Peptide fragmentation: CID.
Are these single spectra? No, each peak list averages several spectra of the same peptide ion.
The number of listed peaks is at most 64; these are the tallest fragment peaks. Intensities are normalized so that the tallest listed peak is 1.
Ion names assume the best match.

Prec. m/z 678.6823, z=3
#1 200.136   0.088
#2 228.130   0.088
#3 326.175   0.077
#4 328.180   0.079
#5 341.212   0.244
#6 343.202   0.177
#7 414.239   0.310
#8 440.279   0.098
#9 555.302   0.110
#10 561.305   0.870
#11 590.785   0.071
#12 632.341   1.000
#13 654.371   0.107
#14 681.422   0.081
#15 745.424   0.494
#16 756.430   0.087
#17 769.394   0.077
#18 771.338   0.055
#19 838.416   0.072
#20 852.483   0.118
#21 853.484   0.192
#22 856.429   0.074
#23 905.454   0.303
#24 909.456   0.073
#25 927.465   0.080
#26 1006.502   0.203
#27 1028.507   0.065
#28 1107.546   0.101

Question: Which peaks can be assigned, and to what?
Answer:
ion	m/z
y3 +PAR	343.20
y4 +A	414.24
y5 +F	561.31
y6 +A	632.34
y7 +L	745.42
y8 +C[+57.0215]	905.45
y9 +T	1006.50
y10 +T	1107.55
b2 +NL	228.13
b3 +L	341.21
b4 +V	440.28
b5 +D	555.30
b6 +V	654.37
b7 +D	769.39
b8 +S	856.43
b9 +A	927.47
b10 +T	1028.51
y3-17	326.18
b8-18	838.42
b9-18	909.46
a2	200.14
internal LVD	328.18

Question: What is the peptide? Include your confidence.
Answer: NLLVDVDSATTC[+57.0215]LAFAPAR - 99%